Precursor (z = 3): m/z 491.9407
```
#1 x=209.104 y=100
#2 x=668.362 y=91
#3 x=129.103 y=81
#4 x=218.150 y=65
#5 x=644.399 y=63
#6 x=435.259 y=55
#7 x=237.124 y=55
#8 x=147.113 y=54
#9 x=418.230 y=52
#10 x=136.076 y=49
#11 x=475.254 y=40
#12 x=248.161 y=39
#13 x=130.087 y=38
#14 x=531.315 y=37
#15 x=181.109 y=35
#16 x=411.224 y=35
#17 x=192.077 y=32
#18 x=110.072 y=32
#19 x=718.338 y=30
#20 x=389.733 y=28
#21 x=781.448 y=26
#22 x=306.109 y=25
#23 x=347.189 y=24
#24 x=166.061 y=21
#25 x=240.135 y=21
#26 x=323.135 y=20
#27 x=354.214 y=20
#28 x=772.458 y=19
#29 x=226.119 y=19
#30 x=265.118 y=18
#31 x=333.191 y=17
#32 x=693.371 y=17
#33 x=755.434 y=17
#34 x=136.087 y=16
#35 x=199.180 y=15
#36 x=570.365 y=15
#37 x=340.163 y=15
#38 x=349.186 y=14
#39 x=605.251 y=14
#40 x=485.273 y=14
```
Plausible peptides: {"AHGGKELIGTVYTK": "90%"}
PTMs: none; Calculated monoisotopic mass: 1472.7987 Da; Precursor mass error: +1.0 ppm; Share of listed intensity explained: 45%; Protein match: Mitochondrial RNA binding complex 1 subunit (LtaPh_2119400, A0A640KLW5); Position in protein: 284-297; Species: Leishmania tarentolae; Residues whose order the peaks leave open: A1-H2, G3-L7, G9-V11
Matched peaks: y1 at 147.113; y2 at 248.161; y3 at 411.224; y6 at 668.362; y7 at 781.448; b2 at 209.104; b7 at 693.371; b7++ at 347.189; y1-H2O at 129.103; y1-NH3 at 130.087; a2 at 181.109; immonium H at 110.072; immonium Y at 136.076
Another precursor seems to contribute: NPQLLAEAK, 2+, precursor 492.28. Ions: y2 at 218.150; b3 at 340.163; y4 at 418.230; y5 at 531.315; y6 at 644.399; y7 at 772.458

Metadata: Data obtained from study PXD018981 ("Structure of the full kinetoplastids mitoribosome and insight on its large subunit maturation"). The study covers Leishmania tarentolae and Trypanosoma cruzi cruzi. Peptides were produced with trypsin as the protease. Mass spectrometer: Q Exactive.